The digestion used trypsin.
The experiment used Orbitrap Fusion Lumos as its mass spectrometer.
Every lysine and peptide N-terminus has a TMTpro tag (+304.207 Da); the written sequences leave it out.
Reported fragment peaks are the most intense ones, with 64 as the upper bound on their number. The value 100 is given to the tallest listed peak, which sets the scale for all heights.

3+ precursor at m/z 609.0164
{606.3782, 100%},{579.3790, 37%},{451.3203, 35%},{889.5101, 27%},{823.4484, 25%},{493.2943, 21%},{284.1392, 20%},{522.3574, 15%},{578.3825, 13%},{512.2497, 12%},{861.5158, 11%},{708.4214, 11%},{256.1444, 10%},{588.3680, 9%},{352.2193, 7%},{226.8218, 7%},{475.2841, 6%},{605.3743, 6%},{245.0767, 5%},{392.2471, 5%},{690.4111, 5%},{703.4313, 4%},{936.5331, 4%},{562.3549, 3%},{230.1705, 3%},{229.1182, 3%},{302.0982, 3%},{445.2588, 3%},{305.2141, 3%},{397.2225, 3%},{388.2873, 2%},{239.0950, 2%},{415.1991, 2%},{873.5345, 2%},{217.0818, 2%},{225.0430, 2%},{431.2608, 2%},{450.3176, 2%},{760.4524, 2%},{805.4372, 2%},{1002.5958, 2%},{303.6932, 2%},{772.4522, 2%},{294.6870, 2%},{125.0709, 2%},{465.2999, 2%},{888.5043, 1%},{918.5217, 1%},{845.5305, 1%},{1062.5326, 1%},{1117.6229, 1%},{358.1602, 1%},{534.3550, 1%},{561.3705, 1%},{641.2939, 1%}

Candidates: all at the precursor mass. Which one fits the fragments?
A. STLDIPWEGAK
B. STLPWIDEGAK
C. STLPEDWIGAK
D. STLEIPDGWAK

STLPWIDEGAK, candidate B.

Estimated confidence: firm, 99%
Explained peaks: int. DE-CO 217.08; int. ID 229.12; int. DE 245.08; int. PW-CO 256.14; int. PW 284.14; int. DEG 302.10; tag ion 305.21; int. IDE 358.16; b(1)+ 392.25; int. LPW 397.22; int. WID 415.20; y(1)+ 451.32; a(2)+ 465.30; b(2)-H2O+ 475.28; b(2)+ 493.29; int. PWID 512.25; y(2)+ 522.36; y(3)-H2O+ 561.37; y(3)-NH3+ 562.35; a(3)+ 578.38; y(3)+ 579.38; b(3)-H2O+ 588.37; b(3)+ 606.38; int. PWIDE 641.29; y(4)-H2O+ 690.41; b(4)+ 703.43; y(4)+ 708.42; y(5)-H2O+ 805.44; y(5)+ 823.45; a(5)+ 861.52; b(5)+ 889.51; y(6)-H2O+ 918.52; y(6)+ 936.53; b(6)+ 1002.60; b(7)+ 1117.62